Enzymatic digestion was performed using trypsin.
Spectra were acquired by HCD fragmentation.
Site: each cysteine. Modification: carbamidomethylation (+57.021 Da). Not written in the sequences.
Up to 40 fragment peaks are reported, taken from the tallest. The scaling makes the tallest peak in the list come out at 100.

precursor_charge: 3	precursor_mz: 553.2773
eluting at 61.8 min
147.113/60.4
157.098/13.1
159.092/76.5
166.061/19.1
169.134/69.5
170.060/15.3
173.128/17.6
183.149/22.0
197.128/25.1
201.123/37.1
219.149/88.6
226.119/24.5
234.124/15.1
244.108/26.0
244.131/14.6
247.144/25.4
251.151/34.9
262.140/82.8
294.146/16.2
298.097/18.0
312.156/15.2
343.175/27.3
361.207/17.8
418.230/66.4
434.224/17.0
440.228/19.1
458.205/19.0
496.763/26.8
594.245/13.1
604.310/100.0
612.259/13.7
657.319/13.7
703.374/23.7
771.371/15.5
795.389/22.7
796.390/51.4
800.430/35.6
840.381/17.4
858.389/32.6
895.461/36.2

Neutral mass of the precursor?
1656.810 Da, obtained as 3 × (m/z − 1.00728).

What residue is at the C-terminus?
That is lysine (K).

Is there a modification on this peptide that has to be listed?
No reportable modification.

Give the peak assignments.
m/z 147.113: y1 +K
m/z 262.140: y2 +D
m/z 361.207: y3 +V
m/z 418.230: y4 +G
m/z 604.310: y5 +W
m/z 703.374: y6 +V
m/z 800.430: y7 +P
m/z 247.144: b2 +FV
m/z 657.319: b5 +IHC
m/z 858.389: b7 +NS
m/z 244.131: y2-H2O
m/z 294.146: y5-NH3^2
m/z 840.381: b7-H2O
m/z 219.149: a2
m/z 157.098: internal GV
m/z 169.134: internal PV-CO
m/z 197.128: internal PV
m/z 244.108: internal WG
m/z 251.151: internal IH
m/z 298.097: internal HC
m/z 343.175: internal VWG
m/z 440.228: internal PVWG
m/z 458.205: internal WGVD
m/z 159.092: immonium W

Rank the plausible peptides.
FVIHCNSPVWGVDK (firm)

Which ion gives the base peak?
m/z 604.310, ion y5, the last 5 residues (WGVDK), charge 1+.